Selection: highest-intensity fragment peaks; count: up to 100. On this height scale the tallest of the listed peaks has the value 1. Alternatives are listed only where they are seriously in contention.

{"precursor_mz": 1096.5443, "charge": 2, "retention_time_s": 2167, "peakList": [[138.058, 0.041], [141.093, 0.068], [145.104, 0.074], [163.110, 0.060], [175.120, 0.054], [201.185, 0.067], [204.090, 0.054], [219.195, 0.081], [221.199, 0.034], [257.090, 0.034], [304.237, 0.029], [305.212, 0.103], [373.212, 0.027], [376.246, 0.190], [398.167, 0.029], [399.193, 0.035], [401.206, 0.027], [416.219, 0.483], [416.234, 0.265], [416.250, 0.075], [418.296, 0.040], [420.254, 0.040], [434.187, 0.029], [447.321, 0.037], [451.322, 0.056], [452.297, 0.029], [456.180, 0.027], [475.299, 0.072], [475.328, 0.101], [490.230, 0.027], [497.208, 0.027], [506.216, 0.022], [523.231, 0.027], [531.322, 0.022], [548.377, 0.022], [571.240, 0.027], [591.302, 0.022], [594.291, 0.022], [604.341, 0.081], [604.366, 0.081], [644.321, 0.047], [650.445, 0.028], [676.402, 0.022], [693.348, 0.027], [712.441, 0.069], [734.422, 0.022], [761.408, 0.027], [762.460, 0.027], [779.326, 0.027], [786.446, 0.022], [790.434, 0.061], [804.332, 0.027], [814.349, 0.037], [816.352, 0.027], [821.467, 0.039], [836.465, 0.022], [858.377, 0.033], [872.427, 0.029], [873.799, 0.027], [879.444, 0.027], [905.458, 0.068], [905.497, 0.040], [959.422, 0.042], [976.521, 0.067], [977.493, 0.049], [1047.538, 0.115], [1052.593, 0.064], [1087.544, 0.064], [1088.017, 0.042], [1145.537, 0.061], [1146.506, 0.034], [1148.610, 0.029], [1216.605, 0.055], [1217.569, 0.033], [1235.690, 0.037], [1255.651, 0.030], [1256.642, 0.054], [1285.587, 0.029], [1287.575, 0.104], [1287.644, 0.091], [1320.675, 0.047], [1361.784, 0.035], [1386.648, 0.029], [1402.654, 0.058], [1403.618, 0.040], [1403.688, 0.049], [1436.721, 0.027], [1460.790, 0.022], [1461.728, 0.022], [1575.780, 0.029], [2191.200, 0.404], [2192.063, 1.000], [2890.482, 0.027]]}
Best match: [iTRAQ8plex]-AVEWDAAWSNNLDPSGR, very high, 99%
PTMs: an iTRAQ 8-plex tag on the N-terminus
Chemical formula: C89[13C]7H142N27[15N]O31
Cleavages seen: 9 of 16
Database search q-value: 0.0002
Precursor neutral mass: 2191.074 Da
Stretches of unproven order: V2-E3, W8-S9, N10-D13, P14-G16
Peak labels:
y1	175.120
y4	416.219
y8	872.427
y10	1145.537
y13	1402.654
b1	376.246
b3	604.366
b4	790.434
b5	905.458
b6	976.521
b7	1047.538
b9	1320.675
y4-NH3	399.193
a2	447.321
precursor-H2O++	1087.544
precursor-NH3++	1088.017
precursor	2192.063
whole tag	305.212

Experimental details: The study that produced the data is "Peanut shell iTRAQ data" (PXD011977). Organism: Arachis hypogaea. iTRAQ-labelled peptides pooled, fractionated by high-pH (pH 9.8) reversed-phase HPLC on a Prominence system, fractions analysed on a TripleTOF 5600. Recorded for this sample: run type: fraction series; material: shell; extract: high-pH reversed-phase peptide fraction; itraq channels: mixed treatment conditions. Proteolysis: trypsin. Instrument for these spectra: TripleTOF 5600.